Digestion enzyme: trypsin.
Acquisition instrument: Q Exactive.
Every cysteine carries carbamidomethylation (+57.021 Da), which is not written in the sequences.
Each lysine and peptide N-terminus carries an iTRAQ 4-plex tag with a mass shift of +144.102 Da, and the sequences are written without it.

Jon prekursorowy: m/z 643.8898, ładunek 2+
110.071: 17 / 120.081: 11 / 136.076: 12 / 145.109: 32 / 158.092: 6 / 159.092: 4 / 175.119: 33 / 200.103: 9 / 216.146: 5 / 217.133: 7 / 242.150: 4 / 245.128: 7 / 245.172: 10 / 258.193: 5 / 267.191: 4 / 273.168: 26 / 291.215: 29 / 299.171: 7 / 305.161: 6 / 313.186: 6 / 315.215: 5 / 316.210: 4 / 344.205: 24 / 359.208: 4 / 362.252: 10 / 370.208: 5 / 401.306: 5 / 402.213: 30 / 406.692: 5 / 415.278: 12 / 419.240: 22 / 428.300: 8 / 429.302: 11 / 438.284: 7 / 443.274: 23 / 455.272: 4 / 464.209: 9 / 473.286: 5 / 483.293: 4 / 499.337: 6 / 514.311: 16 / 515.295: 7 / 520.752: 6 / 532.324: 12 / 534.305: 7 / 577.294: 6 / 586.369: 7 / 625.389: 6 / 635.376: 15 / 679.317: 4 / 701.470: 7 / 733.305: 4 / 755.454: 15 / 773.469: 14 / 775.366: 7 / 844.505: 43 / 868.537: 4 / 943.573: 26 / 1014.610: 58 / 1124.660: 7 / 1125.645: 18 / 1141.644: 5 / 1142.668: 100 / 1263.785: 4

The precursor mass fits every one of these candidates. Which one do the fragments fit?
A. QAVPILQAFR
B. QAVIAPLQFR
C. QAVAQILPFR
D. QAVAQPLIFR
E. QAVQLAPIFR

Best fit: C

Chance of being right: 0.99
Identified fragments: 175.119 -> y1, 419.240 -> y3, 532.324 -> y4, 773.469 -> y6, 844.505 -> y7, 943.573 -> y8, 1014.610 -> y9, 273.168 -> b1, 344.205 -> b2, 443.274 -> b3, 514.311 -> b4, 755.454 -> b6, 868.537 -> b7, 158.092 -> y1-NH3, 305.161 -> y2-NH3, 402.213 -> y3-NH3, 515.295 -> y4-NH3, 245.172 -> a1, 316.210 -> a2, 415.278 -> a3, 635.376 -> parent-NH3++, 200.103 -> internal AQ, 217.133 -> internal PF-CO, 242.150 -> internal QI, 245.128 -> internal PF, 299.171 -> internal VAQ, 313.186 -> internal AQI, 370.208 -> internal AVAQ, 120.081 -> imm F, 145.109 -> cleaved tag